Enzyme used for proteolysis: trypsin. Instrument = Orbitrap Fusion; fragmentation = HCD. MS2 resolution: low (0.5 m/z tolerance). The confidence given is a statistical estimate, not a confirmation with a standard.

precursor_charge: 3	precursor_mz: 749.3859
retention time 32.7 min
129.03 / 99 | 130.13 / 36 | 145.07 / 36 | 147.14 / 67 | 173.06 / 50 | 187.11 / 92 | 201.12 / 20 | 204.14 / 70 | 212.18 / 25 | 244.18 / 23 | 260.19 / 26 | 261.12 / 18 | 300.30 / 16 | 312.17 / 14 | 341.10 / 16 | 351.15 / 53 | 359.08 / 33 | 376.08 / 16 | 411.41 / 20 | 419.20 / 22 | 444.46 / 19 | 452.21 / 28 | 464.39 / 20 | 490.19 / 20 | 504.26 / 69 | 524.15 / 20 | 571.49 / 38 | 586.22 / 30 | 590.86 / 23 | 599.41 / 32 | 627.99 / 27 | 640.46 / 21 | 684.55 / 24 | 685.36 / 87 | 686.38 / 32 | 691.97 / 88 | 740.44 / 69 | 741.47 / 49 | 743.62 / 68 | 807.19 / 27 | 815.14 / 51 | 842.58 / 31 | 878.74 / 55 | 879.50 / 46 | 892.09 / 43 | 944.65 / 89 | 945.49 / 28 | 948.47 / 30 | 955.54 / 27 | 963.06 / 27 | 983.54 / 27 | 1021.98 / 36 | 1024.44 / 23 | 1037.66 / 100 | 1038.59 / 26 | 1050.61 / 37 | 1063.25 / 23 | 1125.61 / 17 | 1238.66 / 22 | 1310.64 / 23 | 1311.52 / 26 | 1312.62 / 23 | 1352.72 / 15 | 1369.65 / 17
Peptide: ATGEMKEQTEWHRVVLFGK (prob. 99%)
Mods: none | Monoisotopic mass: 2245.1314 Da | Precursor mass error: +2.0 ppm | Bonds covered: 11 of 18 | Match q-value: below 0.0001 | Order not shown by the fragments: A1-T2, G3-E4, E7-E10, H12-V14
Identified fragments:
147.14	y_1+
204.14	y_2+
351.15	y_3+
464.39	y_4+
955.54	y_8+
571.49	y_9++
815.14	y_13++
878.74	y_14++
944.65	y_15++
1037.66	y_17++
691.97	y_17+++
173.06	b_2+
359.08	b_4+
490.19	b_5+
842.58	b_14++
892.09	b_15++
948.47	b_16++
1021.98	b_17++
1050.61	b_18++
129.03	y_1-H2O+
187.11	y_2-NH3+
341.10	b_4-H2O+
145.07	a_2+
743.62	p-H2O+++